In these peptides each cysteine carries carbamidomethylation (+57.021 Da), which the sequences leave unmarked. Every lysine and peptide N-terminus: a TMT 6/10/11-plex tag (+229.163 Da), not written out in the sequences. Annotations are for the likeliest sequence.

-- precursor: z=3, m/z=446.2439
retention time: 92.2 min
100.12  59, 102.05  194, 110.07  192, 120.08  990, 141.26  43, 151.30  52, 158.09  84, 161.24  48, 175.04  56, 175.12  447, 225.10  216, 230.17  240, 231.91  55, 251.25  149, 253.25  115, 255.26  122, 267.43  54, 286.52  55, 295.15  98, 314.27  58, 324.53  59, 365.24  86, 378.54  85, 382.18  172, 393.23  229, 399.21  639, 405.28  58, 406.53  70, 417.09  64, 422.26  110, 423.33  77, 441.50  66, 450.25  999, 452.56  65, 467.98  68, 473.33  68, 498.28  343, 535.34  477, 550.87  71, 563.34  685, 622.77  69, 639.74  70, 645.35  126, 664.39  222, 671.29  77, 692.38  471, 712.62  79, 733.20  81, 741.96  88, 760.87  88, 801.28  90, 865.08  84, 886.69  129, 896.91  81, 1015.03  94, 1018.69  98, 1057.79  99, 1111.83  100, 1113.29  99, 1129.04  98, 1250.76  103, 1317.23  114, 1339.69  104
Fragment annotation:
* 102.05 = E immonium
* 110.07 = H immonium
* 120.08 = F immonium
* 158.09 = y1-NH3
* 175.12 = y1
* 225.10 = internal SH
* 230.17 = cleaved tag
* 295.15 = y2-NH3
* 365.24 = a1
* 382.18 = y3-NH3
* 393.23 = b1
* 399.21 = y3
* 422.26 = a2
* 450.25 = b2
* 498.28 = y4
* 535.34 = a3
* 563.34 = b3
* 645.35 = y5
* 664.39 = a4
* 692.38 = b4
Ranking:
- YGLEFVSHR 0.99
Calculated monoisotopic mass: 1335.7138 Da
Precursor error: -3.0 ppm
Explained intensity: 67%
Bond coverage: 7 of 8
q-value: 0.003
From protein: Transglutaminase-like domain-containing protein (MGAL_10B086807, A0A8B6H439)
Location: 852-860
Measured neutral mass: 1335.710 Da

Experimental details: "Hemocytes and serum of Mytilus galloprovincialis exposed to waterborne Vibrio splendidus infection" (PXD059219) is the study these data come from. Taxonomy: Mytilus galloprovincialis. The sample: run type: fraction series; material: hemocytes; tmt mix: 5 control and 5 Vibrio splendidus infected pools; fraction: high pH fraction 5. Proteins were subjected to digestion with trypsin. The mass spectrometer was LTQ Orbitrap Elite.